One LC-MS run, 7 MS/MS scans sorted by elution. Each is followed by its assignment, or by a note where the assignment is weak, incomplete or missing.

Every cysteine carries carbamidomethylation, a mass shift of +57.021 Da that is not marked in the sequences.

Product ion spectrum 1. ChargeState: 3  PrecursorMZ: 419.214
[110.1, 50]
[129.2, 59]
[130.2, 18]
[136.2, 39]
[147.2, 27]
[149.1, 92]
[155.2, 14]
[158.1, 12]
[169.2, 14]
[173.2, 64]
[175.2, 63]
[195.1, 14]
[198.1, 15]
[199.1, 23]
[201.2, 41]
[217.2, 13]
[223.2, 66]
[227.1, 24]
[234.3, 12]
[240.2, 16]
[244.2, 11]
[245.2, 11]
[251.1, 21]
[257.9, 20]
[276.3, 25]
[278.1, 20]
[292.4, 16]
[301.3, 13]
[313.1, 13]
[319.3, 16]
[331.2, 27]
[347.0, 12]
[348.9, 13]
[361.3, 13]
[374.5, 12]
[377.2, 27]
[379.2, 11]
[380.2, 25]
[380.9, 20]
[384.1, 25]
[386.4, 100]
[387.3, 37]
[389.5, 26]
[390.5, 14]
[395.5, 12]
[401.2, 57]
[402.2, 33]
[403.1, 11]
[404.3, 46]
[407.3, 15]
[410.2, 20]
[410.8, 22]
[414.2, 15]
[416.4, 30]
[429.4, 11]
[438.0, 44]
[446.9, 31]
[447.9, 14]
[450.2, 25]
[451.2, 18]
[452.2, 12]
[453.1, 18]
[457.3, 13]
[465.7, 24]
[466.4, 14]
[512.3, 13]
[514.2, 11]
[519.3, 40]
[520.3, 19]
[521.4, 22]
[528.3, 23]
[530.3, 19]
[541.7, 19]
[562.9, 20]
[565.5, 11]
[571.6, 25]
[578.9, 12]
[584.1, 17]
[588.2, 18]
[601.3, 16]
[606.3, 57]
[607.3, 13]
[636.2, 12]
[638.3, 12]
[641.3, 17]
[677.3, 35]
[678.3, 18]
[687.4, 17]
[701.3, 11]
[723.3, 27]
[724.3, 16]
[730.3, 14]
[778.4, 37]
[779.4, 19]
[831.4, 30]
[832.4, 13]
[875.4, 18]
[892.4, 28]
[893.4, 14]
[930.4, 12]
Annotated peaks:
* 136.2 = immonium Y
* 158.1 = y1-NH3
* 173.2 = a2
* 175.2 = y1
* 201.2 = b2
* 276.3 = y2
* 404.3 = y3
* 446.9 = y8(2+)
* 519.3 = y4
* 528.3 = y9(2+)
* 606.3 = y5
* 607.3 = y5 M+1
* 677.3 = y6
* 678.3 = y6 M+1
* 778.4 = y7
* 779.4 = y7 M+1
* 892.4 = y8
* 893.4 = y8 M+1
Best candidate: LSYNTASN(+0.98)KTR, 0.99
Matched intensity: 25% | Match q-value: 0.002

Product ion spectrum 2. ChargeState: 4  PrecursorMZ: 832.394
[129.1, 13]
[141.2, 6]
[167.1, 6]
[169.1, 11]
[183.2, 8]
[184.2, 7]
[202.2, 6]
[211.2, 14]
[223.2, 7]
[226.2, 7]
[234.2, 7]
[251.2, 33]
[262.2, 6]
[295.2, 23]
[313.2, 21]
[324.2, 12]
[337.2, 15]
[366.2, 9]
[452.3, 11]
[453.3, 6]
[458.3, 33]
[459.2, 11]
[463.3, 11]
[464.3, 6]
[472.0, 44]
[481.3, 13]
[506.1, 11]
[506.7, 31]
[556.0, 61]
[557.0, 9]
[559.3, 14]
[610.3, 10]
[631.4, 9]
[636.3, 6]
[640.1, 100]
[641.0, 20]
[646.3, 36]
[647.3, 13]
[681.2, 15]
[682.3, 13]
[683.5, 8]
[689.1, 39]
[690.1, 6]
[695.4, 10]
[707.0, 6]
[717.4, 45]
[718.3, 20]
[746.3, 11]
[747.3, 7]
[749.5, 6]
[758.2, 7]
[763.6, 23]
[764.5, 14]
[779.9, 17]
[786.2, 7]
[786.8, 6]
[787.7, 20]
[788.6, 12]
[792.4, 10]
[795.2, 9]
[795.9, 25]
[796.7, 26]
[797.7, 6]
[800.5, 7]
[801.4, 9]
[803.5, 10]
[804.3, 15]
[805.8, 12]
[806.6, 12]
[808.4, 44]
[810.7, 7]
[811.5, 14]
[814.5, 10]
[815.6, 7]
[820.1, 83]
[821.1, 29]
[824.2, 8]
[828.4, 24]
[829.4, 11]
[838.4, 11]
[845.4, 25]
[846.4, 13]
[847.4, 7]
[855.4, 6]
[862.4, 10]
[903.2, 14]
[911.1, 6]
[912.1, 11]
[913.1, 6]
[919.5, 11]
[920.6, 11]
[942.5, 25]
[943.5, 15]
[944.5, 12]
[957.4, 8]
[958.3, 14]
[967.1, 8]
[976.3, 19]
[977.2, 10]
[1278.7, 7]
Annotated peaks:
* 223.2 = a2
* 251.2 = b2
* 262.2 = y2
* 366.2 = b3
* 458.3 = y4
* 459.2 = y4 M+1
* 472.0 = y9(2+)
* 481.3 = b4
* 506.7 = y10-H3PO4(2+)
* 556.0 = y11-H3PO4(2+)
* 559.3 = y5
* 610.3 = b5
* 640.1 = y13-H3PO4(2+) or y12(2+)
* 646.3 = y6
* 647.3 = y6 M+1
* 681.2 = b6
* 689.1 = y13(2+)
* 717.4 = y7
* 718.3 = y7 M+1
* 796.7 = y15(2+)
* 820.1 = b14(2+)
* 845.4 = y8
* 846.4 = y8 M+1
* 912.1 = b16(2+)
* 942.5 = y9
* 943.5 = y9 M+1
* 957.4 = b8
* 958.3 = y18(2+)
* 967.1 = b17-H2O(2+)
* 976.3 = b17(2+)
* 1278.7 = y13-H3PO4
Best candidate: LHDDEAM(+15.99)ETEKPLLPSQPAVS(+79.97)PQASTPVSR, 0.95
Matched intensity: 50% | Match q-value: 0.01

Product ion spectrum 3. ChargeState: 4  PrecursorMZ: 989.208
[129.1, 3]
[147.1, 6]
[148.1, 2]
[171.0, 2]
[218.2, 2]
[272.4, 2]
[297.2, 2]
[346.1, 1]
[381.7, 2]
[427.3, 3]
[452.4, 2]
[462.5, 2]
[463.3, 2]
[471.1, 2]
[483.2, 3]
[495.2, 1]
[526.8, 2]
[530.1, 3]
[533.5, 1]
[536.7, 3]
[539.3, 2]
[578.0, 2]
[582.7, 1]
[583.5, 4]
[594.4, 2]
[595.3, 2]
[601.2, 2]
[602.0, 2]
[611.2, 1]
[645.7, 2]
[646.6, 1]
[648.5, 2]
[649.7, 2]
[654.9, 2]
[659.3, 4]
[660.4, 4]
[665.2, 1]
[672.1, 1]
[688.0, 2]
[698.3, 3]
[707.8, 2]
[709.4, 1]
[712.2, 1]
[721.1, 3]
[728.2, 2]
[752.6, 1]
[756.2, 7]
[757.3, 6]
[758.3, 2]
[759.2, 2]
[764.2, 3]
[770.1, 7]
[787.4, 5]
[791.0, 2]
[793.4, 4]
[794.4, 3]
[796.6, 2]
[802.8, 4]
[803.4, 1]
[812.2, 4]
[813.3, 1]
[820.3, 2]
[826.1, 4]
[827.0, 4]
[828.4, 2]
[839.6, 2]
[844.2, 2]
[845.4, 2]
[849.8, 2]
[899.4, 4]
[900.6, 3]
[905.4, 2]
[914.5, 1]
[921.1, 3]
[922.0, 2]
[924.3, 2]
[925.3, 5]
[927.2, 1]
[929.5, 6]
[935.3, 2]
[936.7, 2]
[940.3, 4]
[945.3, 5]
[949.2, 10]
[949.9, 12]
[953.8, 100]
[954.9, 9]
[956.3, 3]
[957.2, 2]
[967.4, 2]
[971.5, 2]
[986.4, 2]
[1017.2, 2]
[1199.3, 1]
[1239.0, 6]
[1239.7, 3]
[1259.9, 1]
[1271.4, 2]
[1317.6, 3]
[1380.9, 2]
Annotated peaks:
* 129.1 = y1-H2O
* 147.1 = y1
* 483.2 = y4
* 659.3 = y12(2+)
* 698.3 = y6
* 802.8 = y15(2+)
* 812.2 = y7
* 813.3 = y7 M+1
* 899.4 = y8
* 1317.6 = y12
Best candidate: AAPPQESGCPAQLEEQVKN(+0.98)SVQTSVEDSSSNSQHQAK, 0.30; alternatively AAPPQ(+0.98)ESGCPAQLEEQVKNSVQTSVEDSSSNSQHQAK, 0.20; alternatively AAPPQESGCPAQLEEQVKNSVQTSVEDSSSNSQHQAK as its M+1 isotope, 0.10; alternatively AAPPQESGCPAQLEEQ(+0.98)VKNSVQTSVEDSSSNSQHQAK, 0.05; alternatively anything else, 0.35

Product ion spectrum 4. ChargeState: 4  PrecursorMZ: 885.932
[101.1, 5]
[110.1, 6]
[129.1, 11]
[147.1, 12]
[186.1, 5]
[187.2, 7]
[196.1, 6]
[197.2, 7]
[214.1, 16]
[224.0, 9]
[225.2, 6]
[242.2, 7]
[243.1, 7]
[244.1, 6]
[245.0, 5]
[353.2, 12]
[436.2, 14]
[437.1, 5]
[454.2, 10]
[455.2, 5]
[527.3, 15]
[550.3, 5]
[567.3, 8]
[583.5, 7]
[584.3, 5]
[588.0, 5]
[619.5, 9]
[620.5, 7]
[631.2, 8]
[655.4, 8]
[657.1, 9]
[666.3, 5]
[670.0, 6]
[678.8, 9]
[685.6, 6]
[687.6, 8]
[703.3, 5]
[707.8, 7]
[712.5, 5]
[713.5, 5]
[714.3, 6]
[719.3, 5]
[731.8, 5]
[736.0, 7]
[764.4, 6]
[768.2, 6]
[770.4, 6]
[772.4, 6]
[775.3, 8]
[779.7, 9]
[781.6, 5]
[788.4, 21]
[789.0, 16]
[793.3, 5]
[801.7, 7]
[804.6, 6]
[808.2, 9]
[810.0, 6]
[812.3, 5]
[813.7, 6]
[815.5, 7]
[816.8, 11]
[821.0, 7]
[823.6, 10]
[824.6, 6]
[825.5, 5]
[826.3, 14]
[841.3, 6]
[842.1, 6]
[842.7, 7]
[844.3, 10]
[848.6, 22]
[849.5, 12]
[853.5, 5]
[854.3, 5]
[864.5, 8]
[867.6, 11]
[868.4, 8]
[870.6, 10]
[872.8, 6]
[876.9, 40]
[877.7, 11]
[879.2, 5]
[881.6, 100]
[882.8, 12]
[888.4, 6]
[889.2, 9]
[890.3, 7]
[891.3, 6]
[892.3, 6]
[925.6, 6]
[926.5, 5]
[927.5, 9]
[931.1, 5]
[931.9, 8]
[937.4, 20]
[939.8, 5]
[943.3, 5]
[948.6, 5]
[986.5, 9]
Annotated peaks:
* 101.1 = a1
* 110.1 = immonium H
* 214.1 = a2
* 242.2 = b2
* 353.2 = b3-NH3
* 454.2 = b4-NH3
* 527.3 = y4
* 655.4 = y5
* 823.6 = b14(2+)
* 870.6 = y7
* 881.6 = precursor-H2O(4+)
* 927.5 = y8
* 937.4 = y24(3+)
* 986.5 = y25(3+)
Best candidate: QLQTLFQEEKELGTLHTEETQEGSQKHEEL as its M+1 isotope, 0.90
Matched intensity: 26%

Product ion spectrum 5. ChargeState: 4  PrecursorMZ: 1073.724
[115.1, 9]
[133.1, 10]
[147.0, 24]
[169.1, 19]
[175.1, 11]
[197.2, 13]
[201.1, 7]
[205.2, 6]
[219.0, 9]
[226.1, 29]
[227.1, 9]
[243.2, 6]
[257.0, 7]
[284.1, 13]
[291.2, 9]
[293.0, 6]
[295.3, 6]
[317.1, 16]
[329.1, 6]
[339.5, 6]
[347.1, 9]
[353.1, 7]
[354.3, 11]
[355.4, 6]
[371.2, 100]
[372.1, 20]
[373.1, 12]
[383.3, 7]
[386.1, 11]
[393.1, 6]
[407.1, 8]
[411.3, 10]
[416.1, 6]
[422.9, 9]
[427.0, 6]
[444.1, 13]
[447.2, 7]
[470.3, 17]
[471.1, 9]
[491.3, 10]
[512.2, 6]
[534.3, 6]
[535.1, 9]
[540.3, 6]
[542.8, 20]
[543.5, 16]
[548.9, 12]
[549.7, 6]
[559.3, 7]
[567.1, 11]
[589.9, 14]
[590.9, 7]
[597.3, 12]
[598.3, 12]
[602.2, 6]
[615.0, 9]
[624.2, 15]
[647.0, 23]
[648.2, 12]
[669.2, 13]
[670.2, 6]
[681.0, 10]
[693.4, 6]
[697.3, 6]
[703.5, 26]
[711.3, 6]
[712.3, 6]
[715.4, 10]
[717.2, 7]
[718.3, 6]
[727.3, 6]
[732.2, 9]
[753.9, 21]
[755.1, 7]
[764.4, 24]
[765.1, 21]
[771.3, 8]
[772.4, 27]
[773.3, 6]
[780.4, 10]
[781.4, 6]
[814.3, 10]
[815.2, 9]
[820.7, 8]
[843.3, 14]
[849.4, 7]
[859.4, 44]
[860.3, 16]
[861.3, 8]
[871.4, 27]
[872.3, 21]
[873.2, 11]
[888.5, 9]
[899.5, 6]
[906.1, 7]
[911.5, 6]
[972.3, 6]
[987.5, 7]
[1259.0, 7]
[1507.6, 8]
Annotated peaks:
* 175.1 = y1
* 317.1 = b2
* 353.1 = y3-H2O
* 371.2 = y3
* 372.1 = y3 M+1
* 386.1 = a3
* 470.3 = y4
* 542.8 = y10(2+)
* 548.9 = b9(2+)
* 597.3 = b10(2+)
* 624.2 = b5
* 647.0 = b11(2+)
* 693.4 = b6-H2O
* 697.3 = y6-H2O
* 703.5 = b12(2+)
* 711.3 = b6
* 715.4 = y6
* 753.9 = b13(2+)
* 764.4 = y14(2+)
* 772.4 = y7
* 773.3 = y7 M+1
* 859.4 = y8
* 860.3 = y8 M+1
* 871.4 = b7
* 888.5 = b16(2+)
* 906.1 = y17(2+)
* 987.5 = y9
* 1259.0 = y22(2+)
Best candidate: RCPPLSCPQPVLTPGDCCPQCPDAPADCPQSGNMVPVR as its M+1 isotope, 0.98
Matched intensity: 43% | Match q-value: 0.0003

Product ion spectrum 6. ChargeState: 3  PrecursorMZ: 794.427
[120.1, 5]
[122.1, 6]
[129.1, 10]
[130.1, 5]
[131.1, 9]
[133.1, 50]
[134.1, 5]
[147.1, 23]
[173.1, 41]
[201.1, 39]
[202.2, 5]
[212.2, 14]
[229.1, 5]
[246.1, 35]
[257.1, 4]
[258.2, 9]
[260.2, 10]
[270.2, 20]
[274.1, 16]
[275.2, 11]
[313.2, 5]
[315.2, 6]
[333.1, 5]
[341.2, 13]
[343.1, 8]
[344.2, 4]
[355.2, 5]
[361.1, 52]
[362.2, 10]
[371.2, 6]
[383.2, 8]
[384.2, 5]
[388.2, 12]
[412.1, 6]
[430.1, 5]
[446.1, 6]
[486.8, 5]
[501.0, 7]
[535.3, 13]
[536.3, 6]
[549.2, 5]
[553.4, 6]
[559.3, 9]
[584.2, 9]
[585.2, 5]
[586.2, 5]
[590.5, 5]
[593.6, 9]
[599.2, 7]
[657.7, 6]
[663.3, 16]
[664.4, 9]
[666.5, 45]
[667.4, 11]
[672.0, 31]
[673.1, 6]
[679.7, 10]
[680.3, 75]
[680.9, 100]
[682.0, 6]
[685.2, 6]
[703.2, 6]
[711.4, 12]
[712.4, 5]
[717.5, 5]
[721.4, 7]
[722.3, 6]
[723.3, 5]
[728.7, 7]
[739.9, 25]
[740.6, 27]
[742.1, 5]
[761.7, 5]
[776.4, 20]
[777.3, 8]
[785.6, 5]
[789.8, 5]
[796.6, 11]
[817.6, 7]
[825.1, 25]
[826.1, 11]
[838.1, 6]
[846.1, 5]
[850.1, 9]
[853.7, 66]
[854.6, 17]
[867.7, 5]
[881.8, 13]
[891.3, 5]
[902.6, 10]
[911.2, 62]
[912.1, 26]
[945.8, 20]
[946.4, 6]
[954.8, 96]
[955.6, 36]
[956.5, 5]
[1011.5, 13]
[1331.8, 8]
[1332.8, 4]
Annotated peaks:
* 120.1 = immonium F
* 129.1 = y1-H2O
* 147.1 = y1
* 173.1 = a2
* 201.1 = b2
* 258.2 = y2-NH3
* 333.1 = a3
* 343.1 = b3-H2O
* 361.1 = b3
* 362.2 = b3 M+1
* 371.2 = y3-NH3
* 388.2 = y3
* 553.4 = y9(2+)
* 666.5 = y11(2+)
* 680.3 = b13-H2O(2+)
* 711.4 = y6
* 712.4 = y6 M+1
* 739.9 = y12(2+)
* 796.6 = y13(2+)
* 825.1 = y14(2+)
* 853.7 = y15(2+)
* 867.7 = y7
* 911.2 = y16(2+)
* 954.8 = y17(2+)
* 1011.5 = y18(2+)
* 1331.8 = y11
* 1332.8 = y11 M+1
Best candidate: SLCLSN(+0.98)GGIFPETHRPLLLQK, 0.90
Matched intensity: 45%

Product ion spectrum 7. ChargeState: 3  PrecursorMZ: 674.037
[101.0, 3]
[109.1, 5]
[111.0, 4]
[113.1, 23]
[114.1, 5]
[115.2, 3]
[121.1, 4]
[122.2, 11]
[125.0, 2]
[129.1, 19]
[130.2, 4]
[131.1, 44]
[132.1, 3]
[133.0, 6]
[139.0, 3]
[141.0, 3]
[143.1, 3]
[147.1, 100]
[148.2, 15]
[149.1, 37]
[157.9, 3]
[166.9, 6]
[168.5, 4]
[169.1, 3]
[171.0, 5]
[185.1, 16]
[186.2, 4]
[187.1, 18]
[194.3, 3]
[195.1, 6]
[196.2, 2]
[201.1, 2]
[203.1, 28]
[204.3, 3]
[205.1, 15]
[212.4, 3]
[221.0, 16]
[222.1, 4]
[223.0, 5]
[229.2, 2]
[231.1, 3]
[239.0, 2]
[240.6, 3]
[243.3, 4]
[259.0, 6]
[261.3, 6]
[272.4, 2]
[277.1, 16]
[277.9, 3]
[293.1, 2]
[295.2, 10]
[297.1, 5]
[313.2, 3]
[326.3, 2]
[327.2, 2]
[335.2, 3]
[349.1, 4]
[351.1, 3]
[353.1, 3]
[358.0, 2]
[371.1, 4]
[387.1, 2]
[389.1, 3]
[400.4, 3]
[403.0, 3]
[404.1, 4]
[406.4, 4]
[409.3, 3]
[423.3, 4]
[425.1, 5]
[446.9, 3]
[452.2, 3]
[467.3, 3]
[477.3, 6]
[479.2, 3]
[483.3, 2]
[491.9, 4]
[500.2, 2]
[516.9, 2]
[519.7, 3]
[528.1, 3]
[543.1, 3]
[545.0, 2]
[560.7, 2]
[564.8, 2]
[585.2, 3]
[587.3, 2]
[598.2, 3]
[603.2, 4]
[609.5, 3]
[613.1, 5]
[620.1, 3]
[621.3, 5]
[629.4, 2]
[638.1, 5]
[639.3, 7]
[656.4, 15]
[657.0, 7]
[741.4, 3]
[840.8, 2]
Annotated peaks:
* 129.1 = y1-H2O
* 131.1 = b2(2+) or y2(2+)
* 147.1 = y1
* 629.4 = b6
Best candidate: FIAAIILSEKQCQEQLK as its M+1 isotope, 0.95
Matched intensity: 25% | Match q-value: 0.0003

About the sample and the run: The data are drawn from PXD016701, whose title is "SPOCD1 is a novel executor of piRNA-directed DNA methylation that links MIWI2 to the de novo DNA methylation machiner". Origin (species): Mus musculus. Sample conditions: material: foetal testis; time: embryonic day 16.5; genotype: wild type; treatment: benzonase; extract: anti-HA immunoprecipitation. Proteolysis was carried out with trypsin. The measurements used Orbitrap Fusion Lumos as the mass spectrometer and HCD for fragmentation. Low-resolution MS/MS; allow 0.5 m/z on fragment masses.